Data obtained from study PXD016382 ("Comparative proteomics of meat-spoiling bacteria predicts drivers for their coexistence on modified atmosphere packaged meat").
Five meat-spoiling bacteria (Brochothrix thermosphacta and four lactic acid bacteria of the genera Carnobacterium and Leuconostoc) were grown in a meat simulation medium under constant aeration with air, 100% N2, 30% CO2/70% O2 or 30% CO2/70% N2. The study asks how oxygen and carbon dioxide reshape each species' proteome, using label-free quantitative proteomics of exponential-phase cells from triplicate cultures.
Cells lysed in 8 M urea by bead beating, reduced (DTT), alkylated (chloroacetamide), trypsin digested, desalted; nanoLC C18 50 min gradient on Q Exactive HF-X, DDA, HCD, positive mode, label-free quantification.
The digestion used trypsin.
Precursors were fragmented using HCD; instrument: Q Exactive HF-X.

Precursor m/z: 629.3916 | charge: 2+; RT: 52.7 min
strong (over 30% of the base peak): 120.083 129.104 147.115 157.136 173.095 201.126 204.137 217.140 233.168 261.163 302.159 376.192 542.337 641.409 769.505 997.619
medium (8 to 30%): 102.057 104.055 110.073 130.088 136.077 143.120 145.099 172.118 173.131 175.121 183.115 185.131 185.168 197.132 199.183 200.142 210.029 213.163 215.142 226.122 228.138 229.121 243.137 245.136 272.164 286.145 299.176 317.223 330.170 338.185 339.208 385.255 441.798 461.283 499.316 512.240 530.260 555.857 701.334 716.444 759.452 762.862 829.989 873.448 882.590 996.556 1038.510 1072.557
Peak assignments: y1 (147.115) | y2 (204.137) | y3 (317.223) | y5 (542.337) | y6 (641.409) | y7 (769.505) | y7^2 (385.255) | y8 (882.590) | y8^2 (441.798) | y9 (997.619) | y9^2 (499.316) | y10^2 (555.857) | b2 (261.163) | b3 (376.192) | b6 (716.444) | y1-18 (129.104) | y1-17 (130.088) | a2 (233.168) | VP internal (197.132) | LD-28 internal (201.126) | PQ internal (226.122) | LD internal (229.121) | QLG internal (299.176) | PQL internal (339.208) | Imm-F (120.083)
Interpretation: FLDIKVPQLGK
Estimated confidence: 0.99
Runners-up: none
Monoisotopic mass: 1256.7493 Da
Precursor mass error: +15.4 ppm
Bond coverage: 9 of 10
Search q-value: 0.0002
Observed mass: 1256.769 Da
Order taken from the database: P7-Q8